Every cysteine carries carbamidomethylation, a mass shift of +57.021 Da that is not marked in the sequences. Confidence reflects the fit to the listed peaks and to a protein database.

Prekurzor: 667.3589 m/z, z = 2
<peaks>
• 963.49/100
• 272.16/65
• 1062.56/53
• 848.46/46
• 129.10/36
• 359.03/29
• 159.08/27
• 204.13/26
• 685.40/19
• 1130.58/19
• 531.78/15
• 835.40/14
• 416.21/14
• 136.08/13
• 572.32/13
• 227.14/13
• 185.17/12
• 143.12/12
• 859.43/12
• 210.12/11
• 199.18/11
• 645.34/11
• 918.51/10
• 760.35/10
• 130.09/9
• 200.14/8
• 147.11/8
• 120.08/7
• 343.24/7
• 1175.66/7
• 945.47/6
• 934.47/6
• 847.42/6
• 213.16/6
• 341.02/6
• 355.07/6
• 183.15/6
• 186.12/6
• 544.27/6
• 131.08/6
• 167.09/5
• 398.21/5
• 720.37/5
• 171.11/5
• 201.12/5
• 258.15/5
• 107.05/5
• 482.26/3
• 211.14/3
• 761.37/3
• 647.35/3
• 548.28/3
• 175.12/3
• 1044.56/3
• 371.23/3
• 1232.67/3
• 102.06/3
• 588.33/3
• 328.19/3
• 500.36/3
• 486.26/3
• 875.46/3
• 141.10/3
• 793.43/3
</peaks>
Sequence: TGLVDYLRPDGK (0.50); TGIVDYLRPDGK (0.50)
The I/L forms fit the peaks equally well.
Observed mass: 1332.703 Da
Peak assignments (top candidate): y1 +K 147.11; y2 +G 204.13; y4 +PD 416.21; y5 +R 572.32; y6 +L 685.40; y7 +Y 848.46; y8 +D 963.49; y9 +V 1062.56; y9++ 531.78; y10 +L 1175.66; y10++ 588.33; y11 +G 1232.67; b2 +TG 159.08; b3 +L 272.16; b4 +V 371.23; b5 +D 486.26; b8 +YLR 918.51; b10 +PD 1130.58; y1-H2O 129.10; y1-NH3 130.09; y2-H2O 186.12; y4-H2O 398.21; y8-H2O 945.47; y9-H2O 1044.56; a2 131.08; a4 343.24; internal-GL-CO 143.12; internal-GL 171.11; internal-LV-CO 185.17; internal-LV 213.16; internal-LVD 328.19; internal-DYLR 548.28; imm Y 136.08

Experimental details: The origin of the sample is Clostridioides difficile 630. Spore protein pellets in 8 M urea/100 mM NH4HCO3, sonicated, reduced (TCEP), alkylated (iodoacetamide), digested with Lys-C then trypsin, C18 desalted; nLC-1000 coupled to Q Exactive HF, DDA. The sample: strain: 630; material: spores; extract: total spore proteins, urea 8 M. Digestion was done with trypsin. The mass spectrometer used was Q Exactive HF, with HCD as the fragmentation method.